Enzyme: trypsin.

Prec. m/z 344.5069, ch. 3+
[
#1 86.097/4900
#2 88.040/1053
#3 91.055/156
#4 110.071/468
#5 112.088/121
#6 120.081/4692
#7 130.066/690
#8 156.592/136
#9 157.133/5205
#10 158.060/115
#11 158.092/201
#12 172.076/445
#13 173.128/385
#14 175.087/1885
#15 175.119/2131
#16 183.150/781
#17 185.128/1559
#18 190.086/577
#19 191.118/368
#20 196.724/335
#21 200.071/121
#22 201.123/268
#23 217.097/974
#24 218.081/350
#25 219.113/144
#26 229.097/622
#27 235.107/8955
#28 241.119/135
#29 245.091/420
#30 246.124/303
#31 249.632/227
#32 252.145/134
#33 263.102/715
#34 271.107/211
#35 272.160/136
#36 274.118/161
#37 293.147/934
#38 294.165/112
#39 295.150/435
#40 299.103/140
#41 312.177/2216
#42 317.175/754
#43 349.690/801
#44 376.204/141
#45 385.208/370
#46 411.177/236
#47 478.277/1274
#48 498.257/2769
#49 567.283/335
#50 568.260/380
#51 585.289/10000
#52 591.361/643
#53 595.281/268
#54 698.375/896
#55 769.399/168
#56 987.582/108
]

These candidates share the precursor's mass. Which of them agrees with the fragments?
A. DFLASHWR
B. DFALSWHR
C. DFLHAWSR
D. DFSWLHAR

Option: B; peptide: DFALSWHR. The number of matched b and y ions is 8 for A, 11 for B, 4 for C and 4 for D.

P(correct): 0.99
Peak labels: 86.097 (imm. L/I) | 88.040 (a1) | 110.071 (imm. H) | 112.088 (imm. R-NH3) | 120.081 (imm. F) | 156.592 (y2²⁺) | 157.133 (int AL-CO) | 158.092 (y1-NH3) | 173.128 (int LS-CO) | 175.119 (y1) | 185.128 (int AL) | 191.118 (int FA-CO) | 201.123 (int LS) | 219.113 (int FA) | 235.107 (a2) | 241.119 (y3-NH3²⁺) | 245.091 (b2-H2O) | 246.124 (int SW-CO) | 249.632 (y3²⁺) | 263.102 (b2) | 272.160 (int ALS) | 274.118 (int SW) | 293.147 (y4²⁺) | 294.165 (y2-H2O) | 295.150 (y2-NH3) | 312.177 (y2) | 349.690 (y5²⁺) | 376.204 (y6-H2O²⁺) | 385.208 (y6²⁺) | 411.177 (int SWH) | 498.257 (y3) | 567.283 (y4-H2O) | 568.260 (y4-NH3) | 585.289 (y4) | 698.375 (y5)